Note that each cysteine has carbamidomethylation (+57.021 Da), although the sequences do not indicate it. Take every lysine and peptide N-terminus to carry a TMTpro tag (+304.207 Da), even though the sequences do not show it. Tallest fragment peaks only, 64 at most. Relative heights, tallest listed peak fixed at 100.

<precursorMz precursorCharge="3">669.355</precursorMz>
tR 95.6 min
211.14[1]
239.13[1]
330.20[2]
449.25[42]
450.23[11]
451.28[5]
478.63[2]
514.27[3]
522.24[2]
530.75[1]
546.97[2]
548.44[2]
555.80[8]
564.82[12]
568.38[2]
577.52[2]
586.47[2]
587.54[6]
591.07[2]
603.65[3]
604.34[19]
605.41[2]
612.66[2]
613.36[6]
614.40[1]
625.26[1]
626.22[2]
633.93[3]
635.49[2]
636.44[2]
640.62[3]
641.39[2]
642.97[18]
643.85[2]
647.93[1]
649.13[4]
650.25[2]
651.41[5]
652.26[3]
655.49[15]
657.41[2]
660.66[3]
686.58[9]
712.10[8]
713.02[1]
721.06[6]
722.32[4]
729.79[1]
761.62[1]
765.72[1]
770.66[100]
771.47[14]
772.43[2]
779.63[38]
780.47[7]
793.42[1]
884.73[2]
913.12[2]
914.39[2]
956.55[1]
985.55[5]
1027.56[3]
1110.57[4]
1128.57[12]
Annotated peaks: {"449.25": "y4", "548.44": "y5 +V", "722.32": "y7 +SS", "586.47": "b7++", "642.97": "b8++ +I", "686.58": "b9++ +S", "779.63": "b11++ +SV", "884.73": "b13++ +PI", "633.93": "b8-H2O++", "721.06": "b10-H2O++", "770.66": "b11-H2O++", "450.23": "y4 iso1"}
Peptide candidates:
#1 M(ox)LDLYSQISSVPIGY (0.90)
Modifications: oxidation on M1; Chemical formula: C85[13C]7H145N17[15N]2O28S; Theoretical neutral mass: 2005.0403 Da; Share of listed intensity explained: 55%; Bond coverage: 6 of 14; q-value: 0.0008; Protein's organism: Homo sapiens; Termini: one end was not made by the enzyme; Order not shown by the fragments: M1-Q7, P12-I13, G14-Y15

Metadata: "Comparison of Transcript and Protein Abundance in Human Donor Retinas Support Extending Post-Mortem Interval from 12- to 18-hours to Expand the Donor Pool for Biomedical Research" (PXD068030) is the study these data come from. The sample comes from Homo sapiens. Sample conditions: material: retina (macular punch inferior to fovea); mixed in multiplex: post-mortem interval 12 h and 18 h, 7 donors; fraction: high pH fraction 29% acetonitrile. Peptides were produced with trypsin as the protease. Fragmentation was carried out by CID, with Orbitrap Eclipse as the instrument. Fragment tolerance: 0.5 m/z.